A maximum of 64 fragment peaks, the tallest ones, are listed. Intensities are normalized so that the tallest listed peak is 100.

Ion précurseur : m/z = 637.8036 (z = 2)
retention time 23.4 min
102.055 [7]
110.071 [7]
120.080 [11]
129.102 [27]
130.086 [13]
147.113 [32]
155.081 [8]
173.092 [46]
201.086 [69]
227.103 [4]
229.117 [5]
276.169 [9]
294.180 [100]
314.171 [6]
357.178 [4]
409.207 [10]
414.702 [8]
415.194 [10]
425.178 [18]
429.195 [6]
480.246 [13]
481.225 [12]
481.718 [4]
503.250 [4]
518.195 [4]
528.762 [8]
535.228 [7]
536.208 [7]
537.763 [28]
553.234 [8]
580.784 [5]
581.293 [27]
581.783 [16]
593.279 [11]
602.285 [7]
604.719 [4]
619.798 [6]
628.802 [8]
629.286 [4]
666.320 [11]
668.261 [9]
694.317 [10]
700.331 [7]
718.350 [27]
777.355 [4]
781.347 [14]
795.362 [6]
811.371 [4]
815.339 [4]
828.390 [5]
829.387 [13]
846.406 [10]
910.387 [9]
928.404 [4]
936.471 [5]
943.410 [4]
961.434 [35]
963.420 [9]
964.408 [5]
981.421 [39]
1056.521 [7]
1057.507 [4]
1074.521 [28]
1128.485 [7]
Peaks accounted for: 147.113 [y1 +K], 294.180 [y2 +F], 409.207 [y3 +D], 480.246 [y4 +A], 581.293 [y5 +T], 718.350 [y6 +H], 846.406 [y7 +Q], 961.434 [y8 +D], 481.225 [y8^2], 1074.521 [y9 +L], 537.763 [y9^2], 602.285 [y10^2 +E], 201.086 [b2 +AE], 314.171 [b3 +L], 429.195 [b4 +D], 694.317 [b6 +QH], 795.362 [b7 +T], 981.421 [b9 +AD], 1128.485 [b10 +F], 129.102 [y1-18], 130.086 [y1-17], 276.169 [y2-18], 828.390 [y7-18], 829.387 [y7-17], 414.702 [y7-18^2], 415.194 [y7-17^2], 528.762 [y9-18^2], 593.279 [y10-18^2], 777.355 [b7-18], 963.420 [b9-18], 964.408 [b9-17], 173.092 [a2], 666.320 [a6], 628.802 [precursor-18^2], 629.286 [precursor-17^2], 229.117 [internal LD], 357.178 [internal LDQ], 425.178 [internal HTAD], 102.055 [imm(E)], 110.071 [imm(H)], 120.080 [imm(F)]
Putative peptide: AELDQHTADFK [99%]
PTMs: none; Elemental formula: C55H83N15O20; Precursor neutral mass: 1273.593 Da; Residues the ladder does not order: none

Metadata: Sample conditions: run type: standard. Fragment ions were generated by HCD. The sample consists of synthetic peptides.